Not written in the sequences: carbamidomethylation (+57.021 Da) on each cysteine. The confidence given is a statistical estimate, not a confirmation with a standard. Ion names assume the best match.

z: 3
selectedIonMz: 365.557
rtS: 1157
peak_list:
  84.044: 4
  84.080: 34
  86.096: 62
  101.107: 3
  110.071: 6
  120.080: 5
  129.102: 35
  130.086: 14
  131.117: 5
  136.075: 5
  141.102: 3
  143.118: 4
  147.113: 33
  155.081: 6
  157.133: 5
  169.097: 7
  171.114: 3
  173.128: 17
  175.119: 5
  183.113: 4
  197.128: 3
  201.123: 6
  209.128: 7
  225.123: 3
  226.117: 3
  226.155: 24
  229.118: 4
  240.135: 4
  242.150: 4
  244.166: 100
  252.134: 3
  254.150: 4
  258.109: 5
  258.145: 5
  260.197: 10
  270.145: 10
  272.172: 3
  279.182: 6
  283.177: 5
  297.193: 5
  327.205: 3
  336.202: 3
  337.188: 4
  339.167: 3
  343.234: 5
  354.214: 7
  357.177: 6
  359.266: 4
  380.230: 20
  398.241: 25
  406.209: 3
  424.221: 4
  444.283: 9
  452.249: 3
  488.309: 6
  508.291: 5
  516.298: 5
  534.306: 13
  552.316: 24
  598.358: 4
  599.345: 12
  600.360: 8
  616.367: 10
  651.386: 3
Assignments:
imm. K-NH3: 84.080
a1: 101.107
y1-H2O: 129.102
y1-NH3: 130.086
PA-CO internal: 141.102
y1: 147.113
PG internal: 155.081
PA internal: 169.097
VT-CO internal: 173.128
VT-H2O internal: 183.113
VP internal: 197.128
VT internal: 201.123
b2-NH3: 209.128
b2: 226.155
GVT-H2O internal: 240.135
y2: 244.166
PAT-H2O internal: 252.134
PGV internal: 254.150
GVT internal: 258.145
PAT internal: 270.145
b3-H2O: 279.182
b3: 297.193
y3: 343.234
b4-H2O: 380.230
b4: 398.241
PATPG internal: 424.221
y4: 444.283
b6-H2O: 534.306
b6: 552.316
b7: 651.386
Proposed sequence: KPATPGVTVPK
Confidence: confident
Modified residues: none | Molecular formula: C50H87N13O14 | Calculated monoisotopic mass: 1093.6495 Da | Intensity explained: 66% | Bonds covered: 8 of 10 | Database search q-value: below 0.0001 | Protein match: Splicing factor 3b, subunit 3, putative (TGME49_230960, A0A125YIG4) | Residues: 195-205 | Organism: Toxoplasma gondii

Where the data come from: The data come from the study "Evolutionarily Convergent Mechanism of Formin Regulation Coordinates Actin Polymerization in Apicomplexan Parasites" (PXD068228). The sample material stems from Toxoplasma gondii ME49. Experimental condition: strain: ME49; extract: in-gel tryptic digest. For digestion, trypsin was used. Acquisition was done on Orbitrap Eclipse.